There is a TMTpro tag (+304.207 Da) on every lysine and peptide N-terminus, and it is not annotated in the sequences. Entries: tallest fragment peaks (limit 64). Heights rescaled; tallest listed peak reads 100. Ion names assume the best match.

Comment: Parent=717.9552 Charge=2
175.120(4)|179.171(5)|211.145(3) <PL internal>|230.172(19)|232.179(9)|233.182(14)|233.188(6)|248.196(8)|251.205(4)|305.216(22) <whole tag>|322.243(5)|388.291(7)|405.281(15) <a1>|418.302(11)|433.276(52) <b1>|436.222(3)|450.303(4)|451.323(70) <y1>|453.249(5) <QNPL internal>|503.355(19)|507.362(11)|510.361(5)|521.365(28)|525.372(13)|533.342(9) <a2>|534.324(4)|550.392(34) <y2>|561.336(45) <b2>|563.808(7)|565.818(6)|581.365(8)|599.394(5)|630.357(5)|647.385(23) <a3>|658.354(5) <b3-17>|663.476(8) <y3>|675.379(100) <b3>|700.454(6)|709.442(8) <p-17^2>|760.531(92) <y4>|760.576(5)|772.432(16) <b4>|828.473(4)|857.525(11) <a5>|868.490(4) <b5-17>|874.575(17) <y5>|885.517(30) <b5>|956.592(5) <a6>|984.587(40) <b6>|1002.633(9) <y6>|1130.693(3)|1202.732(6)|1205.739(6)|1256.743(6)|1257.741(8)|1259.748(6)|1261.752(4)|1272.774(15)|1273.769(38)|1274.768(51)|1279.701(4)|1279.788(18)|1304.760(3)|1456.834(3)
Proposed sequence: QQNPLVK (very strong)
Chemical formula: C52[13C]14H113N13[15N]4O17
Precursor error: +7.5 ppm
Bonds covered: 6 of 6
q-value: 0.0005
Source protein: m7GpppN-mRNA hydrolase (Dcp2, Q9CYC6)
Location: 346-352
Taxon: Mus musculus
Observed mass: 1433.896 Da
Residues the ladder does not order: none

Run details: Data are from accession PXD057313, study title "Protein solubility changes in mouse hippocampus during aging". The sample derives from Mus musculus. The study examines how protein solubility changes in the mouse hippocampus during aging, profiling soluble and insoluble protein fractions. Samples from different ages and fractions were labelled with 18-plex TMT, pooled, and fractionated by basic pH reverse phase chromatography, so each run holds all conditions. Experimental condition: run type: fraction series; material: hippocampus; fraction: 6. The digestion used trypsin. Fragmentation by HCD; spectra measured on Orbitrap Exploris 480.